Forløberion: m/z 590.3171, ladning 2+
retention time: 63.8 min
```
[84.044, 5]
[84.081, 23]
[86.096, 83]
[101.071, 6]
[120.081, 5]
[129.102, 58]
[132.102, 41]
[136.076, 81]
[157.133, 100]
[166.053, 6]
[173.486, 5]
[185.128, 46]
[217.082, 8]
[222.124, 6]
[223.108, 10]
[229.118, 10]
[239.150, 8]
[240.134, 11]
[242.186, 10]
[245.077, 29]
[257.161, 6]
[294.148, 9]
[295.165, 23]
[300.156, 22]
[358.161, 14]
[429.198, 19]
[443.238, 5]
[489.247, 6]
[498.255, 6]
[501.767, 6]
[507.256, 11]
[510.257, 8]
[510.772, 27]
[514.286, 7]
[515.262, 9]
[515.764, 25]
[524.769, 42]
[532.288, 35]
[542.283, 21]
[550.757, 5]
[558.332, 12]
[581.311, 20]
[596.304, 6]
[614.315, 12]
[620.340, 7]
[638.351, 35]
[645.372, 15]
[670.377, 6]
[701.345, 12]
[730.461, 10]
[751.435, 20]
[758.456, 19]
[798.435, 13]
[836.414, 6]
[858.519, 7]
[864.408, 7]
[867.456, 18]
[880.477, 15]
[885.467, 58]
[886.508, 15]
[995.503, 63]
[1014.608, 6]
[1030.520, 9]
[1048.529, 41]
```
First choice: ALDELKQSYL
P(correct): 0.99
Formula: C53H86N12O18
Bonds covered: 8 of 9
Protein match: Nesprin-2 (SYNE2, Q8WXH0)
Position in protein: 5225-5234
Residues whose order the peaks leave open: A1-L2
Fragment ions:
- 84.044: immonium E-H2O
- 84.081: immonium K-NH3
- 86.096: immonium L/I
- 101.071: immonium Q
- 132.102: y1
- 136.076: immonium Y
- 157.133: a2
- 185.128: b2
- 217.082: internal DE-CO
- 229.118: internal LD
- 242.186: internal LK
- 245.077: internal DE
- 257.161: internal KQ
- 295.165: y2
- 300.156: b3
- 358.161: internal LDE
- 429.198: b4
- 443.238: b8 2+
- 489.247: y8-H2O 2+
- 498.255: y8 2+
- 507.256: internal KQSY
- 510.257: y4
- 514.286: a5
- 515.764: b9-H2O 2+
- 524.769: b9 2+
- 542.283: b5
- 581.311: p-H2O 2+
- 620.340: y5-H2O
- 638.351: y5
- 670.377: b6
- 751.435: y6
- 798.435: b7
- 867.456: b8-H2O
- 880.477: y7
- 885.467: b8
- 995.503: y8
- 1030.520: b9-H2O
- 1048.529: b9
Apparently also in the isolation window: RLFDLIQKM(ox)/2 at m/z 590.33, with y1 166.053, y2 294.148, b4 532.288, b5 645.372, b6 758.456, b7 886.508, b8 1014.608

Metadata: The sample was prepared from Homo sapiens. Sample conditions: run type: fraction series; strain: SK-N-MC expressing HLA-A*02:01; material: cells; health: Ewing sarcoma; treatment: interferon gamma; dose: 100 IU/mL; time: 24 h; extract: HLA class I peptides (bb7.2 immunoprecipitation); fraction: 10. Measurement was carried out with no protease digestion. Acquisition: HCD on Orbitrap Fusion.